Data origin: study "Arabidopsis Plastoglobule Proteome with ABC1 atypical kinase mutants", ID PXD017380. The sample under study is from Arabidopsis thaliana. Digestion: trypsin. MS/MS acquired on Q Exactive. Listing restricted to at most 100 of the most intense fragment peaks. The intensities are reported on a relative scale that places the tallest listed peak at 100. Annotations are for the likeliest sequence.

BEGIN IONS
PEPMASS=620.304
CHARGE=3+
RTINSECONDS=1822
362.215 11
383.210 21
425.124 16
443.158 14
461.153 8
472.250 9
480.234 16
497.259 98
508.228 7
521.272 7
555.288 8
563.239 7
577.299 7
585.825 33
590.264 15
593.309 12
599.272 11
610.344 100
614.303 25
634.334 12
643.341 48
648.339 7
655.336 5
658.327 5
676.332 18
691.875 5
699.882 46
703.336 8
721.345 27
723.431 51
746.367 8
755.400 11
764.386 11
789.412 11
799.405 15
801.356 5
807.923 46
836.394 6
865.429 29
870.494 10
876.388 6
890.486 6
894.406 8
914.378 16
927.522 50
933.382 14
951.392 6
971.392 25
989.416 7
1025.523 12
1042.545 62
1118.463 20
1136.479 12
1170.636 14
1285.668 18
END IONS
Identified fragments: y3 +HAR at 383.210; y4 +N at 497.259; y5 +I at 610.344; y6 +L at 723.431; y6^2 at 362.215; y7 +F at 870.494; y8 +G at 927.522; y9 +D at 1042.545; y10 +K at 1170.636; y10^2 at 585.825; y11 +D at 1285.668; y11^2 at 643.341; y12^2 +I at 699.882; y13^2 +E at 764.386; y14^2 +S at 807.923; y15^2 +D at 865.429; b4 at 461.153; b9 at 989.416; b10 +F at 1136.479; y4-NH3 at 480.234; y5-NH3 at 593.309; y9-NH3 at 1025.523; y10-NH3^2 at 577.299; y11-H2O^2 at 634.334; y13-H2O^2 at 755.400; y14-NH3^2 at 799.405; b8-H2O at 914.378; b9-H2O at 971.392; b10-H2O at 1118.463; precursor-H2O^3 at 614.303
Top hit: EDSEIDKDGFLINHAR
Chance of being right: 0.99
Modifications: none | Calculated monoisotopic mass: 1857.8857 Da | Cleavages seen: 13 of 15 | Precursor neutral mass: 1857.890 Da